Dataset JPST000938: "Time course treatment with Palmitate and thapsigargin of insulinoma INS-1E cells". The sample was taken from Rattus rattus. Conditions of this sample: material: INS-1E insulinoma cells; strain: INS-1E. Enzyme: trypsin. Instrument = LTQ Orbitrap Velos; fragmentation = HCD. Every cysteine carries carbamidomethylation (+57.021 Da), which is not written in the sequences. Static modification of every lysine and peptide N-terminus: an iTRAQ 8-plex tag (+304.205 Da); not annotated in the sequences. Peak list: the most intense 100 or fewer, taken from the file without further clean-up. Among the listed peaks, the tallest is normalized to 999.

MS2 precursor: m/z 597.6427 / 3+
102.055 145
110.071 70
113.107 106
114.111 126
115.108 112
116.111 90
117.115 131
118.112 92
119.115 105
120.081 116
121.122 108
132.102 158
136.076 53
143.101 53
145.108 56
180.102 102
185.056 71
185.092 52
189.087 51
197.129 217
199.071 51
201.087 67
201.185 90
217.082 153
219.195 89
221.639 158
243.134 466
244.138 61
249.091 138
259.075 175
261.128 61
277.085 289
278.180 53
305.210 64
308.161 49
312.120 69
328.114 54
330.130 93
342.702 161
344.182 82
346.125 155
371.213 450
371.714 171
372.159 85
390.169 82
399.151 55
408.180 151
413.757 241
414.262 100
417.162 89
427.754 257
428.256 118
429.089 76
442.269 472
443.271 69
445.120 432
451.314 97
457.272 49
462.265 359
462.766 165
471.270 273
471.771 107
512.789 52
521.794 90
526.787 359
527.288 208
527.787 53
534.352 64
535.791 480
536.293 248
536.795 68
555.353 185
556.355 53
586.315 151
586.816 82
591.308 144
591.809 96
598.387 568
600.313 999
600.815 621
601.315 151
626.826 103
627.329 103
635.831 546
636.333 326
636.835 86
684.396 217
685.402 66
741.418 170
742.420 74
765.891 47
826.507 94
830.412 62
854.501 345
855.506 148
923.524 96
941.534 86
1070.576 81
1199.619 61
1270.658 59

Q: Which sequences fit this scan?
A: HLEGLSEEAIM[Oxidation]EL
Confidence: 99%
Next best: -

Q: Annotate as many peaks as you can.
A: 102.055 -> immonium E, 110.071 -> immonium H, 113.107 -> tag reporter, 114.111 -> tag reporter, 115.108 -> tag reporter, 116.111 -> tag reporter, 117.115 -> tag reporter, 118.112 -> tag reporter, 119.115 -> tag reporter, 121.122 -> tag reporter, 132.102 -> y1, 189.087 -> internal SE-CO, 199.071 -> internal SE-H2O, 201.087 -> internal EA, 217.082 -> internal SE, 221.639 -> b1^2+, 243.134 -> y2-H2O, 244.138 -> y2-H2O 13C, 249.091 -> internal M[Oxidation]E-CO, 259.075 -> internal M[Oxidation]E-H2O, 261.128 -> internal IM[Oxidation], 277.085 -> internal M[Oxidation]E, 278.180 -> b2^2+, 305.210 -> whole tag, 312.120 -> internal EEA-H2O, 328.114 -> internal SEE-H2O, 330.130 -> internal EEA, 342.702 -> b3^2+, 344.182 -> y3-CH4SO, 346.125 -> internal SEE, 371.213 -> b4^2+, 371.714 -> b4^2+ 13C, 390.169 -> y3-H2O, 408.180 -> y3, 417.162 -> internal SEEA, 427.754 -> b5^2+, 428.256 -> b5^2+ 13C, 442.269 -> b1, 443.271 -> b1 13C, 462.265 -> b6-H2O^2+, 462.766 -> b6-H2O^2+ 13C, 471.270 -> b6^2+, 471.771 -> b6^2+ 13C, 526.787 -> b7-H2O^2+, 527.288 -> b7-H2O^2+ 13C, 527.787 -> b7-H2O^2+ 13C2, 535.791 -> b7^2+, 536.293 -> b7^2+ 13C, 536.795 -> b7^2+ 13C2, 555.353 -> b2, 556.355 -> b2 13C, 591.308 -> b8-H2O^2+, 591.809 -> b8-H2O^2+ 13C, 600.313 -> b8^2+, 600.815 -> b8^2+ 13C, 601.315 -> b8^2+ 13C2, 626.826 -> b9-H2O^2+, 627.329 -> b9-H2O^2+ 13C, 635.831 -> b9^2+, 636.333 -> b9^2+ 13C, 636.835 -> b9^2+ 13C2, 684.396 -> b3, 685.402 -> b3 13C, 741.418 -> b4, 742.420 -> b4 13C, 765.891 -> b11^2+, 826.507 -> a5, 830.412 -> b12^2+, 854.501 -> b5, 855.506 -> b5 13C, 923.524 -> b6-H2O, 941.534 -> b6, 1070.576 -> b7, 1199.619 -> b8, 1270.658 -> b9

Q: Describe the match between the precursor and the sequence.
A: Against the calculated m/z of 597.6431, the error is -0.7 ppm.

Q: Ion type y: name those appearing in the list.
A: y1 and y3.

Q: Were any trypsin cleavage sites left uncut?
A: Missed sites: 0.

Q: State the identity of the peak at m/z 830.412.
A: m/z 830.412 represents b12^2+, namely the first 12 residues (HLEGLSEEAIME), charge 2+.